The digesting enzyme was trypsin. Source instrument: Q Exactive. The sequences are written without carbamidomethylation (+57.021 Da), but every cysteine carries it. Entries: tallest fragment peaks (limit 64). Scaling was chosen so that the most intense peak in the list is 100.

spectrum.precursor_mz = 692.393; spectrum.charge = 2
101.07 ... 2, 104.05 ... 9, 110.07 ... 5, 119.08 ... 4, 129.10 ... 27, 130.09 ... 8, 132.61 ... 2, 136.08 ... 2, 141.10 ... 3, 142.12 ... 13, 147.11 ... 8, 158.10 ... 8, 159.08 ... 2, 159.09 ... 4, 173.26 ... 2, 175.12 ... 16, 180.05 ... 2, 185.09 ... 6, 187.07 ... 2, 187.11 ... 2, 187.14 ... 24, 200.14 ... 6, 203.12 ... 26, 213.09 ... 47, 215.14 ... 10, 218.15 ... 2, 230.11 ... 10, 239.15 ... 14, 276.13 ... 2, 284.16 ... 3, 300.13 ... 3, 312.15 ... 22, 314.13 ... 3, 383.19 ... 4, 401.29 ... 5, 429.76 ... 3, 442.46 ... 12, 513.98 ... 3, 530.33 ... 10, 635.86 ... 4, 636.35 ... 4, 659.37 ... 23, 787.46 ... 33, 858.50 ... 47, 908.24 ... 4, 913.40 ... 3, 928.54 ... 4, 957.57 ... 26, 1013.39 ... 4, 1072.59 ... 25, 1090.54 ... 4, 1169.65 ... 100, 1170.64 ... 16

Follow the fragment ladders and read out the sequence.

Precursor at m/z 692.393 and 2+, hence neutral mass 1382.771 Da.

y ladder, read from the C-terminal end, beginning with water plus a proton (19.018):
y1 175.12: +156.10 = R
y3 401.29: +226.17 = a gap consistent with L/I + L/I
y4 530.33: +129.04 = E
y5 659.37: +129.04 = E
y6 787.46: +128.09 = K
y7 858.50: +71.04 = A
y8 957.57: +99.07 = V
y9 1072.59: +115.02 = D
y10 1169.65: +97.06 = P
MH+ minus the last y ion: 214.13 = a gap that fits L/I + T (order open)

So far the sequence reads <214.13>PDVAKEE<226.17>R, with masses in place of the unread parts.

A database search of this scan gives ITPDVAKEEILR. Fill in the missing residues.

IT accounts for the 214.13 gap (calc. 214.132).
IL accounts for the 226.17 gap (calc. 226.168).
Its calculated mass is 1382.777 Da, and the precursor gives 1382.771.

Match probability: 0.99
Ion assignments: 1169.65 = y10 | 213.09 = int(PD) | 858.50 = y7 | 787.46 = y6 | 957.57 = y8 | 1072.59 = y9 | 187.14 = a2 | 659.37 = y5 | 312.15 = int(PDV) | 175.12 = y1 | 215.14 = b2 | 530.33 = y4 | 185.09 = int(PD-28) | 200.14 = int(AK) | 401.29 = y3 | 383.19 = int(PDVA) | 635.86 = y11(2+) | 429.76 = y7(2+) | 314.13 = int(TPD)